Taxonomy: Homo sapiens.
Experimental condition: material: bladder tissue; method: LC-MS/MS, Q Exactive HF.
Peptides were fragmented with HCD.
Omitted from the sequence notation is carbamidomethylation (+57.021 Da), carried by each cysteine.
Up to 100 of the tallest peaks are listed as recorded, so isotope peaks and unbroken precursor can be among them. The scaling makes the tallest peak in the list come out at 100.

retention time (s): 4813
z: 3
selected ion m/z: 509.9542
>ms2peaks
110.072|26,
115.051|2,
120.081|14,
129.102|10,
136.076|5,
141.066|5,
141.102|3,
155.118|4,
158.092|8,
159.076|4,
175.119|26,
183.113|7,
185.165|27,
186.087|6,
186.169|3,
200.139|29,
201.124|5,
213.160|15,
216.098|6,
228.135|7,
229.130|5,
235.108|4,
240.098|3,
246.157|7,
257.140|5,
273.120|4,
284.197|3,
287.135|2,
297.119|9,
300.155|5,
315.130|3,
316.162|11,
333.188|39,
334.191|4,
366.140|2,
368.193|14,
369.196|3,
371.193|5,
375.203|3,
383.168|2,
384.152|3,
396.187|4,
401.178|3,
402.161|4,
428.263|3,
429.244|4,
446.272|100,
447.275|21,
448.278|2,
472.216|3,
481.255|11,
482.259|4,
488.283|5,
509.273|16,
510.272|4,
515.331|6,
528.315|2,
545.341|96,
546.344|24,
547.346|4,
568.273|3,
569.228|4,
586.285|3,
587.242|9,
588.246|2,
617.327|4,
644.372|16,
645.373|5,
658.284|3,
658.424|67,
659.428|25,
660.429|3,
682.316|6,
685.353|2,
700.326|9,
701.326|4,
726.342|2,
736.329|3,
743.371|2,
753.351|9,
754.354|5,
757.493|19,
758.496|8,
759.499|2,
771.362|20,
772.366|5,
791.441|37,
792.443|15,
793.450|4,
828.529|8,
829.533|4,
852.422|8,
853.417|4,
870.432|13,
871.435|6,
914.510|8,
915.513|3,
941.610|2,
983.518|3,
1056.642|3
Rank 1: GGASQADLAVLVISAR - 0.99
Elemental formula: C65H114N20O22
Calculated monoisotopic mass: 1526.8417 Da
Matched intensity: 70%
Measured neutral mass: 1526.841 Da
Peak annotations:
| m/z | ion |
|---|---|
| 175.119 | y1 |
| 246.157 | y2 |
| 333.188 | y3 |
| 446.272 | y4 |
| 545.341 | y5 |
| 658.424 | y6 |
| 757.493 | y7 |
| 828.529 | y8 |
| 941.610 | y9 |
| 1056.642 | y10 |
| 115.051 | b2 |
| 186.087 | b3 |
| 273.120 | b4 |
| 401.178 | b5 |
| 472.216 | b6 |
| 587.242 | b7 |
| 700.326 | b8 |
| 771.362 | b9 |
| 870.432 | b10 |
| 983.518 | b11 |
| 229.130 | y2-NH3 |
| 316.162 | y3-NH3 |
| 428.263 | y4-H2O |
| 429.244 | y4-NH3 |
| 528.315 | y5-NH3 |
| 383.168 | b5-H2O |
| 384.152 | b5-NH3 |
| 569.228 | b7-H2O |
| 682.316 | b8-H2O |
| 753.351 | b9-H2O |
| 852.422 | b10-H2O |
| 158.092 | a3 |
| 743.371 | a9 |
| 141.066 | internal AS-H2O |
| 159.076 | internal AS |
| 183.113 | internal IS-H2O |
| 185.165 | internal VL-CO |
| 201.124 | internal IS |
| 213.160 | internal VL |
| 216.098 | internal SQ |
| 284.197 | internal LAV |
| 287.135 | internal ASQ |
| 300.155 | internal ADL |
| 315.130 | internal QAD |
| 371.193 | internal ADLA |
| 402.161 | internal SQAD |
| 186.169 | internal VL-CO isotope |
| 334.191 | y3 isotope |
| 447.275 | y4 isotope |
| 448.278 | y4 2nd isotope |
| 546.344 | y5 isotope |
| 547.346 | y5 2nd isotope |
| 588.246 | b7 isotope |
| 659.428 | y6 isotope |
| 660.429 | y6 2nd isotope |
| 701.326 | b8 isotope |
| 754.354 | b9-H2O isotope |
| 758.496 | y7 isotope |
| 759.499 | y7 2nd isotope |
| 772.366 | b9 isotope |
| 829.533 | y8 isotope |
| 871.435 | b10 isotope |